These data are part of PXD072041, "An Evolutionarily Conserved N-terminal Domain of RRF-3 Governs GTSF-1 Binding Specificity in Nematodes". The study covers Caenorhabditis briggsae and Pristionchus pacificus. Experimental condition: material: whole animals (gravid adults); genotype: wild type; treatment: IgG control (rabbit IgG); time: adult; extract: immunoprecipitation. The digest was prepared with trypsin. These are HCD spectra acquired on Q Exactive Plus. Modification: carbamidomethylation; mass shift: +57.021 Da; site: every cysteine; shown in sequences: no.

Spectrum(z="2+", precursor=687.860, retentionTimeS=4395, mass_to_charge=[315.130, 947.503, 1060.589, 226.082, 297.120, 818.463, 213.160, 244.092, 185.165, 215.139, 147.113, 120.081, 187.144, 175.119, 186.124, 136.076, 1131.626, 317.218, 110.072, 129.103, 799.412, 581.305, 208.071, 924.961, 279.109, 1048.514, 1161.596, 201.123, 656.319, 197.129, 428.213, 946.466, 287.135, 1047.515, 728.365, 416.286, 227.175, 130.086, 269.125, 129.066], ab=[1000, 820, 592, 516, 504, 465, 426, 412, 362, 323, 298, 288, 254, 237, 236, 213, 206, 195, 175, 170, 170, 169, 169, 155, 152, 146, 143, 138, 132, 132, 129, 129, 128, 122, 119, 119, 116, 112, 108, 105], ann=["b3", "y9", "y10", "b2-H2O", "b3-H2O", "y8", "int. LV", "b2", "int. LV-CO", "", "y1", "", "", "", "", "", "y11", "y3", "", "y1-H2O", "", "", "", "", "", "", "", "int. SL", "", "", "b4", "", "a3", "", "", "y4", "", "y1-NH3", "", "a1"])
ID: (+42.01)-NSALESDSLVAVK, 0.85
Theoretical neutral mass: 1373.7038 Da
Explained intensity: 64%
Bonds covered: 7 of 12
Neutral mass: 1373.705 Da
Order not fixed by the main ion series: N1-S2, S6-L9, A11-V12